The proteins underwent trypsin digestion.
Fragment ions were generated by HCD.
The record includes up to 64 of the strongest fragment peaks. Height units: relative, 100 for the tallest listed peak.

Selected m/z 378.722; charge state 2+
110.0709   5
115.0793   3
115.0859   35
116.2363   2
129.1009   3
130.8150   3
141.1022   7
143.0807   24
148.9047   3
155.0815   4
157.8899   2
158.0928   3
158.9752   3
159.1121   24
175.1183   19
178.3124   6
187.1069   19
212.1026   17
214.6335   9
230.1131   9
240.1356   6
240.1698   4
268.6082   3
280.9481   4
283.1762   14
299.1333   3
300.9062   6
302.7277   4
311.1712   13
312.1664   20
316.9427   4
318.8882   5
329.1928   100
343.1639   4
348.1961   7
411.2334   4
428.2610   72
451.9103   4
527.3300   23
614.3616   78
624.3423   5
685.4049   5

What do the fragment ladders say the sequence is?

Precursor at m/z 378.722 and 2+, hence neutral mass 755.429 Da.

y ions, from the C-terminus, starting at water plus a proton (19.018):
y1 175.1183: +156.1005 = R
y3 329.1928: +154.0745 = possibly G + P (order not shown)
y4 428.2610: +99.0682 = V
y5 527.3300: +99.0690 = V
y6 614.3616: +87.0316 = S
y7 685.4049: +71.0433 = A
Intact peptide (MH+) less the final y ion: 71.03 = A

b ions: N-terminus first, starting mass one proton (1.007):
b2 143.0807: +142.0734 = tentatively A + A
b3 230.1131: +87.0324 = S

These steps get as far as AASVV{154.0745}R, leaving the gaps open.

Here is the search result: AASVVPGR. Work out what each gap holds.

PG accounts for the 154.0745 gap (calc. 154.074).
Its calculated mass is 755.429 Da, and the precursor gives 755.429.

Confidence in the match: 0.99
Explained peaks: 329.1928 = y3+, 614.3616 = y6+, 428.2610 = y4+, 115.0859 = a2+, 143.0807 = b2+, 159.1121 = int SV-CO, 527.3300 = y5+, 312.1664 = y3-NH3+, 175.1183 = y1+, 187.1069 = int SV, 212.1026 = b3-H2O+, 311.1712 = b4-H2O+, 214.6335 = y4++, 230.1131 = b3+, 685.4049 = y7+, 411.2334 = y4-NH3+, 155.0815 = int PG, 158.0928 = y1-NH3+